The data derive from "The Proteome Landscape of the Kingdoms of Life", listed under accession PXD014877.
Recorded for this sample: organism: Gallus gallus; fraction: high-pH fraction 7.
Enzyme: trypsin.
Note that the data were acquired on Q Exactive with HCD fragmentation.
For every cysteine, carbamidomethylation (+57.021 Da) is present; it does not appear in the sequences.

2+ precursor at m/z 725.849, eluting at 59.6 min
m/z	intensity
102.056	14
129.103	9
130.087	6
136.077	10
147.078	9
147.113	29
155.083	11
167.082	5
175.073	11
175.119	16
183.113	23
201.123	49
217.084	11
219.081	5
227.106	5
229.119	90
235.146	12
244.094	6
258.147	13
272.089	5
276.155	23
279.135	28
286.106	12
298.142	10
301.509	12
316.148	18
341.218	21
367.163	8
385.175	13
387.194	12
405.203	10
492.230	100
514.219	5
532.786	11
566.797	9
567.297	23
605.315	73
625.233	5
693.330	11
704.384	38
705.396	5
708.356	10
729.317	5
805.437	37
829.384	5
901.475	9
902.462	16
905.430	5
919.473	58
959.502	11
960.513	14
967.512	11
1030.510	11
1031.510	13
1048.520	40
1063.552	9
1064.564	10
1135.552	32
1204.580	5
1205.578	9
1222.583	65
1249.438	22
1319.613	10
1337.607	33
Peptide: LDSSENTVISEEK
Chance of being right: 99%
Competing matches: none
PTMs: none
Elemental formula: C59H99N15O27
Calculated mass: 1449.6835 Da
Protein: PNPLA8 (PNPLA8, B3TZB8)
Fragment annotation: 492.230 is y4, 229.119 is b2, 605.315 is y5, 1222.583 is y11, 919.473 is y8, 201.123 is a2, 1048.520 is y9, 704.384 is y6, 805.437 is y7, 1337.607 is y12, 1135.552 is y10, 147.113 is y1, 276.155 is y2, 316.148 is b3, 102.056 is imm(E), 1031.510 is y9-H2O M+1, 385.175 is b4-H2O, 258.147 is y2-H2O, 1030.510 is y9-H2O, 217.084 is int SE, 175.073 is int SS, 1319.613 is y12-H2O, 298.142 is b3-H2O, 405.203 is y3, 129.103 is y1-H2O, 147.078 is int SS-CO, 901.475 is y8-H2O, 244.094 is int EN, 130.087 is y1-NH3, 1204.580 is y11-H2O, 514.219 is b5-H2O